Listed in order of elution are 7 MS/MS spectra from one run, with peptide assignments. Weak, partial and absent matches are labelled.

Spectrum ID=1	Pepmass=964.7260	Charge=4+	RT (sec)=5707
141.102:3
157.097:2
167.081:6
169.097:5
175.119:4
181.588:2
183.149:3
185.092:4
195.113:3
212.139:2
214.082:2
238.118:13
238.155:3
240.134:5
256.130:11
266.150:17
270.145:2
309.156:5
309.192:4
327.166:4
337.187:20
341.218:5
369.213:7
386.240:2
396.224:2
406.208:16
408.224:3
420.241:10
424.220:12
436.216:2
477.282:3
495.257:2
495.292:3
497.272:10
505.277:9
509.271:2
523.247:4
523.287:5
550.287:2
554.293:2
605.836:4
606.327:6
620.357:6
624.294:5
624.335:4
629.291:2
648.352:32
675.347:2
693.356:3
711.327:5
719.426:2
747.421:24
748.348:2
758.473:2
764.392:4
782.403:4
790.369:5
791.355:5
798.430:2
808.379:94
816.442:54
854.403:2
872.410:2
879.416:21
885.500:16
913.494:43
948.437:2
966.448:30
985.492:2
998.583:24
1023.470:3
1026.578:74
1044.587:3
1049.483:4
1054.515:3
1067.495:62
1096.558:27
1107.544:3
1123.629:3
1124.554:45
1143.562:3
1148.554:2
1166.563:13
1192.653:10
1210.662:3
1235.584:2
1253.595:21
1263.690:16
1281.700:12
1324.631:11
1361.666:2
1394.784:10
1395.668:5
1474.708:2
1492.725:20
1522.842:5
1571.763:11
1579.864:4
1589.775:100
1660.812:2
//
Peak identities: 141.102 = internal AP-CO | 157.097 = internal PS-CO | 167.081 = internal PS-H2O | 169.097 = internal AP | 175.119 = y1 | 185.092 = internal PS | 195.113 = internal PP | 238.118 = internal PSA-H2O | 240.134 = internal PAA | 256.130 = internal PSA | 266.150 = internal APP | 327.166 = internal PAAS | 337.187 = internal APPA | 369.213 = internal LPSA | 420.241 = b1 | 424.220 = internal PPAAS | 436.216 = y4 | 497.272 = internal PSALQ | 523.247 = y5 | 523.287 = internal PPAASV | 554.293 = internal PSALQG | 620.357 = a3 | 624.294 = y6 | 648.352 = b3 | 711.327 = y7 | 719.426 = a4 | 747.421 = b4 | 790.369 = y8-H2O | 791.355 = y8-NH3 | 808.379 = y8 | 816.442 = b5-H3PO4 | 879.416 = y9 | 913.494 = b6-H3PO4 | 948.437 = y10-H2O | 966.448 = y10 | 1026.578 = b7-H3PO4 | 1049.483 = y11-H2O | 1067.495 = y11 | 1096.558 = a7 | 1123.629 = b8-H3PO4 | 1124.554 = b7 | 1148.554 = y12-H2O | 1166.563 = y12 | 1210.662 = b9-H3PO4 | 1235.584 = y13-H2O | 1253.595 = y13 | 1281.700 = b10-H3PO4 | 1324.631 = y14 | 1361.666 = b10-H2O | 1394.784 = b11-H3PO4 | 1395.668 = y15 | 1474.708 = y16-H2O | 1492.725 = y16 | 1522.842 = b12-H3PO4 | 1571.763 = y17-H2O | 1579.864 = b13-H3PO4 | 1589.775 = y17 | 1660.812 = y18
Best candidate: [TMTpro]-DEVVS[Phospho]PLPSALQGSSGSLSAPPAASVTSAPSTSSSSR (99%)
Mods: a TMTpro tag on the N-terminus and phosphorylation on S5; Error: +0.0 ppm; Matched intensity: 83%; Source protein: 7SK snRNA methylphosphate capping enzyme (Mepce, Q8K3A9)

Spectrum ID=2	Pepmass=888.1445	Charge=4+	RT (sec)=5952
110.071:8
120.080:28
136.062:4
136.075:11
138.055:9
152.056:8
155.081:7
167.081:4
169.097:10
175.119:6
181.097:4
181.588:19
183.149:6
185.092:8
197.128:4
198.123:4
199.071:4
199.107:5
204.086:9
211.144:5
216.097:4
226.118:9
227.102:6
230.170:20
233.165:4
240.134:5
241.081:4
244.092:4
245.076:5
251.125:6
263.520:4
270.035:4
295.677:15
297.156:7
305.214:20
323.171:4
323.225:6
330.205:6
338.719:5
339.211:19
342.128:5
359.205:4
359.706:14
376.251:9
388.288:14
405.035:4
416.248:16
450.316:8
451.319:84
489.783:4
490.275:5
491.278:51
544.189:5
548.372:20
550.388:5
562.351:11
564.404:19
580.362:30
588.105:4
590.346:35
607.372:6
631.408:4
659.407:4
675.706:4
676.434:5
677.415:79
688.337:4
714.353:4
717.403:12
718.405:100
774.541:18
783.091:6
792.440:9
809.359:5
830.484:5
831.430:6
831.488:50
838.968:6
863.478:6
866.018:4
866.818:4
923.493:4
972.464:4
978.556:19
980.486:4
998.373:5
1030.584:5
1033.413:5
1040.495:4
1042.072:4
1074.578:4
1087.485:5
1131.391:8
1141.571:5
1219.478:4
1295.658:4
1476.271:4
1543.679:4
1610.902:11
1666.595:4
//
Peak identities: 110.071 = imm(H) | 120.080 = imm(F) | 136.075 = imm(Y) | 199.107 = internal PE-CO | 227.102 = internal PE | 305.214 = cleaved tag | 330.205 = y3-H2O++ | 339.211 = y3++ | 342.128 = internal DPE | 376.251 = b1 | 451.319 = y1 | 491.278 = b2 | 562.351 = a3 | 580.362 = y2 | 590.346 = b3 | 659.407 = y3-H2O | 677.415 = y3 | 718.405 = b4 | 792.440 = y4 | 831.488 = b5 | 863.478 = y5 | 978.556 = b6 | 1141.571 = y7 | 1295.658 = b9
Best candidate: [TMTpro]-ADVQLFMADDAYS[Phospho]HHS[Phospho]GVDYADPEK[TMTpro] (50%); else [TMTpro]-ADVQLFMADDAY[Phospho]SHHS[Phospho]GVDYADPEK[TMTpro] (20%); else [TMTpro]-ADVQLFMADDAY[Phospho]S[Phospho]HHSGVDYADPEK[TMTpro] (20%)
These differ only in where the modification sits.

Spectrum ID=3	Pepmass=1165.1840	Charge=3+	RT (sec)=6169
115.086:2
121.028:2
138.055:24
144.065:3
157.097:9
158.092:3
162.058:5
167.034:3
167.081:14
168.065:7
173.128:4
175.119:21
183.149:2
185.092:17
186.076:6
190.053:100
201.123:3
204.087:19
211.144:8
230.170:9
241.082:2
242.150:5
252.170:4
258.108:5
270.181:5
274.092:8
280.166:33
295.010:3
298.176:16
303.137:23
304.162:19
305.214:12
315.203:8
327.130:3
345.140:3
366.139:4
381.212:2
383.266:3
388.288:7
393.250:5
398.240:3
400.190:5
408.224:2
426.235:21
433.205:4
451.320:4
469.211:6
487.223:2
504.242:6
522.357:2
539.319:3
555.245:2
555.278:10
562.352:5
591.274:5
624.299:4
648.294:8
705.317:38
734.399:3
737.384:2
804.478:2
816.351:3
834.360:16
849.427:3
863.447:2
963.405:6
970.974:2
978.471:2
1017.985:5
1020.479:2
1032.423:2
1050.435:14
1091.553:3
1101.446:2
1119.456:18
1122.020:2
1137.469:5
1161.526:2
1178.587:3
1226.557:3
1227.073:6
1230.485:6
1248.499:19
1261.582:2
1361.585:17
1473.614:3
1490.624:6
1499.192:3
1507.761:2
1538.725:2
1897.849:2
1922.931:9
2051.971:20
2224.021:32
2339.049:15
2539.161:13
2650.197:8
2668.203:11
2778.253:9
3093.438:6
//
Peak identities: 157.097 = internal PS-CO | 158.092 = y1-NH3 | 162.058 = a1 | 167.081 = internal PS-H2O | 173.128 = internal SL-CO | 175.119 = y1 | 183.149 = internal LP-CO | 185.092 = internal PS | 190.053 = b1 | 201.123 = internal SL | 211.144 = internal LP | 242.150 = internal LQ | 258.108 = internal QE | 280.166 = internal LPS-H2O | 298.176 = internal LPS | 303.137 = b2 | 304.162 = y2 | 305.214 = cleaved tag | 327.130 = internal QES-H2O | 345.140 = internal QES | 400.190 = b3 | 426.235 = internal PSLQ | 433.205 = y3 | 469.211 = b4-H2O | 487.223 = b4 | 504.242 = y4 | 555.278 = internal PSLQE | 562.352 = internal EK[TMTpro] | 591.274 = y5 | 648.294 = y6 | 705.317 = y7 | 734.399 = internal GDEK[TMTpro] | 804.478 = internal EK[TMTpro]EL | 816.351 = y8-H2O | 834.360 = y8 | 963.405 = y9 | 1032.423 = y10-H2O | 1050.435 = y10 | 1119.456 = y11-H3PO4 | 1248.499 = y12-H3PO4 | 1361.585 = y13-H3PO4 | 1490.624 = y14-H3PO4 | 1922.931 = y15-H3PO4 | 2051.971 = y16-H3PO4 | 2224.021 = y18-H3PO4 | 2339.049 = y19-H3PO4 | 2539.161 = y21-H3PO4 | 2668.203 = y22-H3PO4 | 3093.438 = y26-H3PO4
Best candidate: [Acetyl]-M[Oxidation]LPSLQESLDGDEK[TMTpro]ELES[Phospho]SEEGGSAEER (95%)
Mods: acetylation on the N-terminus, oxidation on M1, a TMTpro tag on K14 and phosphorylation on S18; Error: +0.1 ppm; Matched intensity: 73%

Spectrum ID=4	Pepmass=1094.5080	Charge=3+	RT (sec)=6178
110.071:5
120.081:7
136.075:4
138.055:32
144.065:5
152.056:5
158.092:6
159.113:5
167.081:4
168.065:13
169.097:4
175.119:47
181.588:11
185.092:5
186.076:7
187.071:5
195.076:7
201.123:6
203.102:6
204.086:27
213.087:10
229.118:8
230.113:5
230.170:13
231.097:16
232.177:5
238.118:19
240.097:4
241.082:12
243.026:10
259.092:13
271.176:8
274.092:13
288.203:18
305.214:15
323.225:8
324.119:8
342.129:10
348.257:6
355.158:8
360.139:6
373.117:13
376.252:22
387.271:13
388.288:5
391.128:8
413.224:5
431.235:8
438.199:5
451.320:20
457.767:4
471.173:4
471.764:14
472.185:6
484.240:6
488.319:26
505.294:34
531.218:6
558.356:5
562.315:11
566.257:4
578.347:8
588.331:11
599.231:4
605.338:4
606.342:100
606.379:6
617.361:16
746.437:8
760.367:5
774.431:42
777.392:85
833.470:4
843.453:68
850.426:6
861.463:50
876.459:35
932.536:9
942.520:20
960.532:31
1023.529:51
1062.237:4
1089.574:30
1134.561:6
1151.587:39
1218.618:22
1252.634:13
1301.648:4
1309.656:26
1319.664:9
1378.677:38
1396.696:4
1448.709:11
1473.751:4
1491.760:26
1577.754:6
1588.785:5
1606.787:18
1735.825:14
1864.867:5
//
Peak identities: 120.081 = imm(F) | 158.092 = y1-NH3 | 169.097 = internal PA | 175.119 = y1 | 201.123 = internal TV | 203.102 = internal ET-CO | 213.087 = internal ET-H2O | 229.118 = internal VE | 230.113 = internal TQ | 231.097 = internal ET | 241.082 = internal EE-H2O | 259.092 = internal EE | 271.176 = y2-NH3 | 288.203 = y2 | 305.214 = cleaved tag | 342.129 = internal EET-H2O | 348.257 = a1 | 360.139 = internal EET | 373.117 = internal C[Carbamidomethyl]ET-H2O | 376.252 = b1 | 387.271 = y3 | 391.128 = internal C[Carbamidomethyl]ET | 484.240 = internal PASVE | 488.319 = y4 | 505.294 = b2 | 578.347 = a3 | 588.331 = b3-H2O | 606.342 = b3 | 617.361 = y5 | 746.437 = a5 | 760.367 = y6-NH3 | 774.431 = b5 | 777.392 = y6 | 833.470 = a6 | 843.453 = b6-H2O | 861.463 = b6 | 876.459 = y7 | 932.536 = a7 | 942.520 = b7-H2O | 960.532 = b7 | 1023.529 = y8 | 1089.574 = b8 | 1134.561 = y9-NH3 | 1151.587 = y9 | 1218.618 = b9 | 1252.634 = y10 | 1301.648 = b10-H2O | 1309.656 = y11 | 1319.664 = b10 | 1378.677 = y12-H3PO4 | 1448.709 = b11 | 1491.760 = y13-H3PO4 | 1577.754 = b12 | 1606.787 = y14-H3PO4 | 1735.825 = y15-H3PO4 | 1864.867 = y16-H3PO4
Best candidate: [TMTpro]-AETPASVEETEEDLS[Phospho]GTQFVC[Carbamidomethyl]ETVIR (99%)
Mods: a TMTpro tag on the N-terminus, phosphorylation on S15 and carbamidomethylation on C21; Error: +0.1 ppm; Matched intensity: 76%; Source protein: Next to BRCA1 gene 1 protein (Nbr1, P97432)

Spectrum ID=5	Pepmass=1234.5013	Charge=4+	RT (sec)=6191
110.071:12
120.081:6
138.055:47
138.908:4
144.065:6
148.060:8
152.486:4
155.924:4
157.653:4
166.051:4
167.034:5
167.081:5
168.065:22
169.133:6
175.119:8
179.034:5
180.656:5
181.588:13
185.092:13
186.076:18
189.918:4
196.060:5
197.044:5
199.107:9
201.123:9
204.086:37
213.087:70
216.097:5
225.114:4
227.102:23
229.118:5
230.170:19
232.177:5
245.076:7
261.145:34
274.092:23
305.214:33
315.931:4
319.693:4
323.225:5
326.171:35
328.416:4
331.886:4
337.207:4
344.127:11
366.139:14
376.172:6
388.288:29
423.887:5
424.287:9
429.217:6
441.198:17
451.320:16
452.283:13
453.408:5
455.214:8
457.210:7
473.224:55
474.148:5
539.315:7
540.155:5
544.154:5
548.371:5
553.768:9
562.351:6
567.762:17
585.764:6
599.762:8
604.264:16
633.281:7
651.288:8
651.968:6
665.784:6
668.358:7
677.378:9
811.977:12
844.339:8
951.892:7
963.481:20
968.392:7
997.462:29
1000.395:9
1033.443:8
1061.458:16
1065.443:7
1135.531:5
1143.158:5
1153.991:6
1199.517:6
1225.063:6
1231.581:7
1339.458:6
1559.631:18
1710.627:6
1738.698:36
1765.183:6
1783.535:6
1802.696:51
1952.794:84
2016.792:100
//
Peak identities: 110.071 = imm(H) | 120.081 = imm(F) | 148.060 = y1 | 261.145 = y2 | 305.214 = cleaved tag | 326.171 = internal DLP | 344.127 = internal MPD | 376.172 = y3 | 424.287 = a1 | 441.198 = internal PEVD | 452.283 = b1 | 455.214 = y4-H2O | 457.210 = internal MPDL | 473.224 = y4 | 539.315 = b2 | 599.762 = b7++ | 604.264 = y5 | 668.358 = b3 | 677.378 = internal DEK[TMTpro] | 844.339 = b12++ | 997.462 = b6-CH4SO | 1061.458 = b6 | 1065.443 = b16++ | 1738.698 = b13-CH4SO | 1802.696 = b13 | 1952.794 = b15-CH4SO | 2016.792 = b15
Best candidate: [TMTpro]-FSEM[Oxidation]MDHMGGDEDVDLPEVDGADDDSQDS[Phospho]DDEK[TMTpro]MPDLE (55%); else [TMTpro]-FSEM[Oxidation]MDHMGGDEDVDLPEVDGADDDS[Phospho]QDSDDEK[TMTpro]MPDLE (25%); else [TMTpro]-FSEMM[Oxidation]DHMGGDEDVDLPEVDGADDDS[Phospho]QDSDDEK[TMTpro]MPDLE (10%)
These differ only in where the modification sits.
Source protein: Prostaglandin E synthase 3 (Ptges3, Q9R0Q7)

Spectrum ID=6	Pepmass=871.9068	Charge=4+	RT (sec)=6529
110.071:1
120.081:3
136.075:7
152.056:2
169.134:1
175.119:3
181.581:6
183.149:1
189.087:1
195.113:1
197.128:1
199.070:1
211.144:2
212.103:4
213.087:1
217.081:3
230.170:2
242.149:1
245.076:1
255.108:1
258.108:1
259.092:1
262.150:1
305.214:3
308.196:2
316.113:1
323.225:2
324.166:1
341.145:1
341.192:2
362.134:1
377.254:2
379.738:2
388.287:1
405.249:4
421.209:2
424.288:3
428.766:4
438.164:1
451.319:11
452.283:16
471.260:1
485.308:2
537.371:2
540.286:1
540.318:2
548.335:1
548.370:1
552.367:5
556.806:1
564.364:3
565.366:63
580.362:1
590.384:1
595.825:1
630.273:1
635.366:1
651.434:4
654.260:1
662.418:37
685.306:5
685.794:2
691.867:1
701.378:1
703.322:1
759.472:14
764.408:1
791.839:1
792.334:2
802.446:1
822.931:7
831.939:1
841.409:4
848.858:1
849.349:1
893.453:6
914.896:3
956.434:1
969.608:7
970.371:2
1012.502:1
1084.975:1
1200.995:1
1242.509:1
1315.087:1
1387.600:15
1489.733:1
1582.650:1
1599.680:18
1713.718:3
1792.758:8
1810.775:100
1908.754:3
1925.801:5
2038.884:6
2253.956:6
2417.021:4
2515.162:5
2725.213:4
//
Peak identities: 120.081 = imm(F) | 136.075 = imm(Y) | 175.119 = y1 | 183.149 = internal LP-CO | 189.087 = internal SE-CO | 195.113 = internal PP | 199.070 = internal SE-H2O | 211.144 = internal LP | 212.103 = internal PN | 213.087 = internal DP | 217.081 = internal SE | 245.076 = internal ED | 262.150 = y2 | 305.214 = cleaved tag | 308.196 = internal LPP | 341.145 = internal PDQ | 341.192 = y3-H2O | 405.249 = internal LPPP | 421.209 = y7-H3PO4++ | 424.288 = a1 | 452.283 = b1 | 471.260 = internal PPLY | 537.371 = a2 | 565.366 = b2 | 630.273 = y11-H3PO4++ | 662.418 = b3 | 685.306 = y6-H3PO4 | 759.472 = b4 | 841.409 = y7-H3PO4 | 956.434 = y8-H3PO4 | 969.608 = b6 | 1387.600 = y12-H3PO4 | 1599.680 = y14-H3PO4 | 1713.718 = y15-H3PO4 | 1810.775 = y16-H3PO4 | 1908.754 = y16 | 1925.801 = y17-H3PO4 | 2038.884 = y18-H3PO4 | 2725.213 = y24-H3PO4
Best candidate: [TMTpro]-FLPPPLYSEIDPNPDQSSEDRPS[Phospho]C[Carbamidomethyl]PSR (70%); else [TMTpro]-FLPPPLYSEIDPNPDQSSEDRPSC[Carbamidomethyl]PS[Phospho]R (25%)
These differ only in where the modification sits.
Source protein: Arrestin domain-containing protein 3 (Arrdc3, Q7TPQ9)

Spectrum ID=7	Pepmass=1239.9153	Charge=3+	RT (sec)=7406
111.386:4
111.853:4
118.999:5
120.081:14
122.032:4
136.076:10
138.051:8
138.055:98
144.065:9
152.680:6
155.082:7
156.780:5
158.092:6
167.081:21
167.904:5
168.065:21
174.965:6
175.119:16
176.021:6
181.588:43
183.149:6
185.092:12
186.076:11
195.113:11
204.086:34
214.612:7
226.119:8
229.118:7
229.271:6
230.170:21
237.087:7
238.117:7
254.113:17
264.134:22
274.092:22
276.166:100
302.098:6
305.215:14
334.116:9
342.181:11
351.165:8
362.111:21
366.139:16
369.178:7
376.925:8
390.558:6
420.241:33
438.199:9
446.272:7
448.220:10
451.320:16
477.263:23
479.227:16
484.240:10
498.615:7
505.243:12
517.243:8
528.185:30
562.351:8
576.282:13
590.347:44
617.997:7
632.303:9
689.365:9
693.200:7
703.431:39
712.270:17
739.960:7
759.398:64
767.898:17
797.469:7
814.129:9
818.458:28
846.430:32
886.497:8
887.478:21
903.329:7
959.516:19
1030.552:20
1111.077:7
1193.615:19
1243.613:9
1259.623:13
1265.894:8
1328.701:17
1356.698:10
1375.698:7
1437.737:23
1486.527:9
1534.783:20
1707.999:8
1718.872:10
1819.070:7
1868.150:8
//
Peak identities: 120.081 = imm(F) | 136.076 = imm(Y) | 155.082 = internal PG | 158.092 = y1-NH3 | 167.081 = internal PS-H2O | 175.119 = y1 | 185.092 = internal PS | 195.113 = internal PP | 229.118 = internal LD | 276.166 = y2 | 305.215 = cleaved tag | 342.181 = internal PPF | 362.111 = internal PS[Phospho]P | 420.241 = b1 | 477.263 = b2 | 479.227 = internal PFYA | 484.240 = internal PGTLD | 505.243 = internal PPFY | 562.351 = a3 | 576.282 = internal PPFYA | 590.347 = b3 | 689.365 = internal PPFYAL | 703.431 = b4 | 759.398 = y7 | 767.898 = y14++ | 818.458 = b5 | 846.430 = y8 | 887.478 = b6-H3PO4 | 959.516 = y9 | 1030.552 = y10 | 1193.615 = y11 | 1243.613 = b10-H3PO4 | 1356.698 = b11-H3PO4 | 1437.737 = y13 | 1534.783 = y14 | 1718.872 = y16
Best candidate: [TMTpro]-DGLLDS[Phospho]PDSGLPPSPS[Phospho]PSPPFYALSPGTLDTR (45%); else [TMTpro]-DGLLDS[Phospho]PDSGLPPS[Phospho]PSPSPPFYALSPGTLDTR (35%); else [TMTpro]-DGLLDS[Phospho]PDSGLPPSPSPS[Phospho]PPFYALSPGTLDTR (10%)
These differ only in where the modification sits.
Source protein: Refilin-A (Rflna, Q7TS73)

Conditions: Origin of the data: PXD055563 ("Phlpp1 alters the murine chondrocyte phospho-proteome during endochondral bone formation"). The origin of the sample is Mus musculus. Experimental condition: material: chondrocytes; extract: phosphopeptide enriched (Fe-NTA); fraction: 04. Proteins were cut into peptides with trypsin. Measured on Orbitrap Fusion Lumos.